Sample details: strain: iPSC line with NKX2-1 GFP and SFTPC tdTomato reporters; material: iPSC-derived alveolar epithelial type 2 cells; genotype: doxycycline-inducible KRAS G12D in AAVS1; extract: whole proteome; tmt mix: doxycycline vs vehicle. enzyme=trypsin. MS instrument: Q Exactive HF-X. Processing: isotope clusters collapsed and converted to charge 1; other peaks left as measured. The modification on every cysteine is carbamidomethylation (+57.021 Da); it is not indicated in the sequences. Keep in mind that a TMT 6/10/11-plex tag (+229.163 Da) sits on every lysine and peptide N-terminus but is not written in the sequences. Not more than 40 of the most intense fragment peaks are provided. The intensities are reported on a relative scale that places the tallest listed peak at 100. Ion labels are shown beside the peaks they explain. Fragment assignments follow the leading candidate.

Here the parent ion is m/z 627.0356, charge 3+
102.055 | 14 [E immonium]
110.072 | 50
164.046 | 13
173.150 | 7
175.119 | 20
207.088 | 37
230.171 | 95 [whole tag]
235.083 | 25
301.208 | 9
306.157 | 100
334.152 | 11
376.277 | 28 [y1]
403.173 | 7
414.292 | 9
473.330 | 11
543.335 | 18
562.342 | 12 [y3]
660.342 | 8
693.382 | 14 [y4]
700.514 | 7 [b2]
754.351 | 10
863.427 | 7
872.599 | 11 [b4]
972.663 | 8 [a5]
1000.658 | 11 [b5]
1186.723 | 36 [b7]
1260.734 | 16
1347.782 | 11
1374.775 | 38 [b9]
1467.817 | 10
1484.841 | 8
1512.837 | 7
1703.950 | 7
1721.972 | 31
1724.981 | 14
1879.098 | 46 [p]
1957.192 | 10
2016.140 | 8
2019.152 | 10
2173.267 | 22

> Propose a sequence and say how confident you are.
{"LKATQADMGEK": "99%"}